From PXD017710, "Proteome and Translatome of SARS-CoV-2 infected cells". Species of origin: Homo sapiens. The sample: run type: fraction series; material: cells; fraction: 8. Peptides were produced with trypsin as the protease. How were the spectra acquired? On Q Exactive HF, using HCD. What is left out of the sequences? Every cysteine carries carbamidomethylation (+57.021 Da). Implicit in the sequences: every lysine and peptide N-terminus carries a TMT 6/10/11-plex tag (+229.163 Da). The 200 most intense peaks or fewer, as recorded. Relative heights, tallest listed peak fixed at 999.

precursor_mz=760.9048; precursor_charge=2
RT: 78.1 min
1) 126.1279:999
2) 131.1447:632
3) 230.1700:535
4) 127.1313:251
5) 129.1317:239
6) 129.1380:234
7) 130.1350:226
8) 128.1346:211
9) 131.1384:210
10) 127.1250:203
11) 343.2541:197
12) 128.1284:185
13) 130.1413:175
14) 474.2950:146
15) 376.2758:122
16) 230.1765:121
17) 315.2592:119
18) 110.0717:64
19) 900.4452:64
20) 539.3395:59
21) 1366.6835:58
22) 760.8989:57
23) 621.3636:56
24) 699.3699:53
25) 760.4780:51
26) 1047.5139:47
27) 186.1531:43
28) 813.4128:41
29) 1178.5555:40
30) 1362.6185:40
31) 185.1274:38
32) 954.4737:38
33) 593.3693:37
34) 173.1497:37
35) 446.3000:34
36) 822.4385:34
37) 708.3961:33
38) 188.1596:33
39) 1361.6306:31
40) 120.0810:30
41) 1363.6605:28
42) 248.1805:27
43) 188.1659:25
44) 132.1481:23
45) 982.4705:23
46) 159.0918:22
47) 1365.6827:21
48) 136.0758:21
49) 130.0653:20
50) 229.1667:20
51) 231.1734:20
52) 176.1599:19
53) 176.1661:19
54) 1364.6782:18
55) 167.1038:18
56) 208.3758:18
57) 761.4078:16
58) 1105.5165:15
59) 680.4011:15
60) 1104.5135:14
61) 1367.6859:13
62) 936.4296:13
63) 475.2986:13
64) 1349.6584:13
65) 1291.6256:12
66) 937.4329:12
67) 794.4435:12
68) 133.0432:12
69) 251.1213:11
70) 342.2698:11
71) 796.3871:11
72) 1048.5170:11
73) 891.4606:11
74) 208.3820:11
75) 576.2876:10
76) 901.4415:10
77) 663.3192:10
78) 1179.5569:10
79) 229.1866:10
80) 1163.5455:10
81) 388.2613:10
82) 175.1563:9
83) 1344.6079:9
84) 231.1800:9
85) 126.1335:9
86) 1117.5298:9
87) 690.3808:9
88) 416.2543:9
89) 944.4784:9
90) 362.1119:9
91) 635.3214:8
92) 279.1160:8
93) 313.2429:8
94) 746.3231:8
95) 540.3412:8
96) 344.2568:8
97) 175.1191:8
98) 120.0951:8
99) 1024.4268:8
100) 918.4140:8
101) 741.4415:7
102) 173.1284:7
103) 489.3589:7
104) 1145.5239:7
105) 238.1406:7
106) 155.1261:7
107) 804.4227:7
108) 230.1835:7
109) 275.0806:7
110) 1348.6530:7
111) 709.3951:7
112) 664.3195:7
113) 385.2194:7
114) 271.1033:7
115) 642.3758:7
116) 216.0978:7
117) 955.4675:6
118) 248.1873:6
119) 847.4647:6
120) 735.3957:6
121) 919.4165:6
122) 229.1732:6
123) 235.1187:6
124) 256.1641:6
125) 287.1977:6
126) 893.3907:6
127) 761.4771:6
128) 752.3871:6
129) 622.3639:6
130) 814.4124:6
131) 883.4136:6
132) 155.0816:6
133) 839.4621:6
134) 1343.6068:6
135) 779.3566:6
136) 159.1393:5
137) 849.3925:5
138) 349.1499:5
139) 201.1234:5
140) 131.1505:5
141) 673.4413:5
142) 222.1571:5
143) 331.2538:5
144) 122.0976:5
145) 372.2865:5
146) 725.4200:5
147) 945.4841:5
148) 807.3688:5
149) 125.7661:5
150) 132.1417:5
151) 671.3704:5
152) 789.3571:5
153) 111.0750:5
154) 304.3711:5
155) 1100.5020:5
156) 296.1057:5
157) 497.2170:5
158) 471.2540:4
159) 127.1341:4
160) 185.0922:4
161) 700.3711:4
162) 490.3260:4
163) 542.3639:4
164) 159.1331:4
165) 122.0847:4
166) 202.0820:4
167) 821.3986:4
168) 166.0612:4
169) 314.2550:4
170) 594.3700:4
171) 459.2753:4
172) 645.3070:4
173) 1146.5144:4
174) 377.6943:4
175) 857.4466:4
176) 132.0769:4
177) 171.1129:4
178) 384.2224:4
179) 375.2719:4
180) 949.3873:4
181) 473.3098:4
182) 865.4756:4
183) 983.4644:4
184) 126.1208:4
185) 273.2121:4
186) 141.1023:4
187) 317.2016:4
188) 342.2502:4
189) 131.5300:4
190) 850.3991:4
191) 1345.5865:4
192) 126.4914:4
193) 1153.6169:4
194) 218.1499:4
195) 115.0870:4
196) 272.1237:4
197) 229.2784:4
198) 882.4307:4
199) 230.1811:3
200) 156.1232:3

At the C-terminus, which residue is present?
K, that is, lysine.

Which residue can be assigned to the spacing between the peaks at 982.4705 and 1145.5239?
The gap equals 163.0534 and corresponds to tyrosine (Y), which has a residue mass of 163.0633.

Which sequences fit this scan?
LMFSNCYK
Estimated confidence: 0.99

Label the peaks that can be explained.
120.0810 (imm. F); 126.1208 (reporter ion); 126.1279 (reporter ion); 126.1335 (reporter ion); 127.1250 (reporter ion); 127.1313 (reporter ion); 127.1341 (reporter ion); 128.1284 (reporter ion); 128.1346 (reporter ion); 129.1317 (reporter ion); 129.1380 (reporter ion); 130.1350 (reporter ion); 130.1413 (reporter ion); 131.1384 (reporter ion); 131.1447 (reporter ion); 131.1505 (reporter ion); 133.0432 (imm. C(cam)); 136.0758 (imm. Y); 202.0820 (internal-SN); 230.1700 (intact tag); 251.1213 (internal-MF-CO); 275.0806 (internal-NC); 279.1160 (internal-MF); 315.2592 (a1+); 343.2541 (b1+); 344.2568 (b1+ M+1); 349.1499 (internal-FSN); 362.1119 (internal-SNC); 376.2758 (y1+); 446.3000 (a2+); 474.2950 (b2+); 475.2986 (b2+ M+1); 539.3395 (y2+); 540.3412 (y2+ M+1); 593.3693 (a3+); 594.3700 (a3+ M+1); 621.3636 (b3+); 622.3639 (b3+ M+1); 680.4011 (a4+); 690.3808 (b4-H2O+); 699.3699 (y3+); 700.3711 (y3+ M+1); 708.3961 (b4+); 709.3951 (b4+ M+1); 752.3871 (parent-NH3++); 760.8989 (parent++); 794.4435 (a5+); 796.3871 (y4-NH3+); 804.4227 (b5-H2O+); 813.4128 (y4+); 814.4124 (y4+ M+1); 822.4385 (b5+); 882.4307 (y5-H2O+); 883.4136 (y5-NH3+); 900.4452 (y5+); 901.4415 (y5+ M+1); 954.4737 (a6+); 982.4705 (b6+); 1047.5139 (y6+); 1048.5170 (y6+ M+1); 1145.5239 (b7+); 1178.5555 (y7+); 1179.5569 (y7+ M+1)

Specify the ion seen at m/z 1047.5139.
The ion y6+ accounts for m/z 1047.5139: the last 6 residues (FSNCYK), charge 1+.